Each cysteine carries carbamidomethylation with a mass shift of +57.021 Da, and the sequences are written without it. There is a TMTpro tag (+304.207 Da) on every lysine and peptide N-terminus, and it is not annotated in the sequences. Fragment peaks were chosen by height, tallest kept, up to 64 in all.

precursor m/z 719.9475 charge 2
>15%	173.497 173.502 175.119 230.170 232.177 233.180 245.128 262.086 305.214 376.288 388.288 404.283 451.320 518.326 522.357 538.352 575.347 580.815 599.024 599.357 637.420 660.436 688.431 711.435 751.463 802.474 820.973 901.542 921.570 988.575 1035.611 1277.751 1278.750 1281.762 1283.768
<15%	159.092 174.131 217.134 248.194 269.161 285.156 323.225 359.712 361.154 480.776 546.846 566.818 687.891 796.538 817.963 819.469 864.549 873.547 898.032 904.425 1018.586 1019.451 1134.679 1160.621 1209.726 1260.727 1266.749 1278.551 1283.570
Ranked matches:
  VNGINVSK | 99%
Modifications: only the fixed ones | Molecular formula: C51[13C]14H113N13[15N]4O18 | Error: +0.3 ppm | Explained intensity: 55% | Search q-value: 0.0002 | Precursor neutral mass: 1437.880 Da | Order not shown by the fragments: none
Peak identities: 285.156 (internal NGI), 305.214 (cleaved tag), 376.288 (a1), 404.283 (b1), 451.320 (y1), 518.326 (b2), 538.352 (y2), 575.347 (b3), 637.420 (y3), 660.436 (a4), 688.431 (b4), 711.435 (p-NH3 2+), 751.463 (y4), 802.474 (b5), 864.549 (y5), 873.547 (a6), 901.542 (b6), 921.570 (y6), 988.575 (b7), 1018.586 (y7-NH3), 1035.611 (y7)

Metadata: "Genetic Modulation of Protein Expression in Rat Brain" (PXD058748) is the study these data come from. The analysed material came from Rattus norvegicus. Experimental condition: material: whole brain. The proteins were cleaved with trypsin. Spectra from Orbitrap Fusion, fragmentation method HCD.